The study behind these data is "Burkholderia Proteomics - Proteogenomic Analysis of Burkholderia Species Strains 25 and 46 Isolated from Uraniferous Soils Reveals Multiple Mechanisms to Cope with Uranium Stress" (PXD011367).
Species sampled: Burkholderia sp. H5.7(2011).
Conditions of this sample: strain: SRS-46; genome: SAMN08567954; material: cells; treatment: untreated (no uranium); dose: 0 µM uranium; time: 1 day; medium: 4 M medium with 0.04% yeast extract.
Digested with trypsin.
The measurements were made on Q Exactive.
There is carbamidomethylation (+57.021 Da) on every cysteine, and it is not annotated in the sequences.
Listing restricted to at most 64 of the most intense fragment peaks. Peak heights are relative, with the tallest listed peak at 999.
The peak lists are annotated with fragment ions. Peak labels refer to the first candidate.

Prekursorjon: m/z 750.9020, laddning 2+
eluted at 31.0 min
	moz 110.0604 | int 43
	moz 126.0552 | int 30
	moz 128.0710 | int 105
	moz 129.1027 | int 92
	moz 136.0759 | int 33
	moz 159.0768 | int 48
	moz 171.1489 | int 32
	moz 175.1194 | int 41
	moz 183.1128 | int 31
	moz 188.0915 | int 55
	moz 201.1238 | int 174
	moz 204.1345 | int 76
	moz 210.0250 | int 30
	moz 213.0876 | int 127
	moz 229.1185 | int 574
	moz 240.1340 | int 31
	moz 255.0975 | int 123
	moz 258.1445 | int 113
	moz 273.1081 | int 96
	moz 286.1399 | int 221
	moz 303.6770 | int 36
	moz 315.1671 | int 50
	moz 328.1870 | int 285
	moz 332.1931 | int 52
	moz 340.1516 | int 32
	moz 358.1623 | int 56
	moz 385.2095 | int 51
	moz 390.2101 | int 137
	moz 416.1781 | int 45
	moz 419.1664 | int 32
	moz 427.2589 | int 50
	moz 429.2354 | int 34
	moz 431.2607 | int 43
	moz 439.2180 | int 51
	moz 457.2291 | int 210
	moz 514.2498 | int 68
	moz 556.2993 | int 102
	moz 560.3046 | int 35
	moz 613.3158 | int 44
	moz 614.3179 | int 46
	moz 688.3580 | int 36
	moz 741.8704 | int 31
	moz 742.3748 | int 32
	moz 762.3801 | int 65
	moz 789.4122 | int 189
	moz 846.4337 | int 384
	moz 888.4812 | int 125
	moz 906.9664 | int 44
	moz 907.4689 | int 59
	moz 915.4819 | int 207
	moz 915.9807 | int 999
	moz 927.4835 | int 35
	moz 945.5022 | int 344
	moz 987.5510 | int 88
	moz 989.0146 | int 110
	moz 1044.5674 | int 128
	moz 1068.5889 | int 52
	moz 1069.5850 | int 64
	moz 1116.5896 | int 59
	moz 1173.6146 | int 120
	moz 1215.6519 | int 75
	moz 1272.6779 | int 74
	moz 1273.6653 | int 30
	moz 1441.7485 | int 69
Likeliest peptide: none found
Neutral mass: 1499.789 Da